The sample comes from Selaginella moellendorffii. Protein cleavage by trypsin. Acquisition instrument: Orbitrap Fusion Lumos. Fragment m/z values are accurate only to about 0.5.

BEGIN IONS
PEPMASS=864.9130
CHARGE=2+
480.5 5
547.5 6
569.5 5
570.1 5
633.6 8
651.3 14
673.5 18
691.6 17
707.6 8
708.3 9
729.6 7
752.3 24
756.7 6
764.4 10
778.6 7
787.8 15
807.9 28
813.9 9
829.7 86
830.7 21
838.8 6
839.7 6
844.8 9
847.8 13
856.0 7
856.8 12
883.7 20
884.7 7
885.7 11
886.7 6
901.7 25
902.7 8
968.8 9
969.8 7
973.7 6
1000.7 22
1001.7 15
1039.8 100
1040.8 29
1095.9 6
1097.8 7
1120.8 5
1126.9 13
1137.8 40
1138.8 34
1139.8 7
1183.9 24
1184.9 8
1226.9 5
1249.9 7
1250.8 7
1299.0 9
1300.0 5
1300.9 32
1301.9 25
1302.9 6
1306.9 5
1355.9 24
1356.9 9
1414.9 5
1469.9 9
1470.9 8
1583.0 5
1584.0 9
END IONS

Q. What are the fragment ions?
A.
480.5	y4
569.5	y9^2
707.6	y11^2
729.6	b6
756.7	y6
764.4	y12^2
844.8	b7
885.7	y7
886.7	y7 iso1
973.7	b8
1000.7	y8
1001.7	y8 iso1
1137.8	y9
1138.8	y9 iso1
1249.9	b10
1250.8	b10 iso1
1300.9	y10
1301.9	y10 iso1
1306.9	b11
1469.9	b12
1470.9	b12 iso1
1583.0	b13

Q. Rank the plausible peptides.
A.
  DSLLYHDEFEGYLK | very high

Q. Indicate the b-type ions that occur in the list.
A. b6, b7, b8, b10, b11, b12 and b13.

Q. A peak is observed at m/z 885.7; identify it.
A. The m/z 885.7 peak is y7, meaning the last 7 residues (EFEGYLK), charge 1+.

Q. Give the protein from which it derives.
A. Ferredoxin--NADP reductase, chloroplastic (SELMODRAFT_179376, D8SFS1), residues 243 to 256; number of other genes with the same peptide: 1.

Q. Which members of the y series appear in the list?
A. y4, y6, y7, y8, y9, y10, y11 and y12.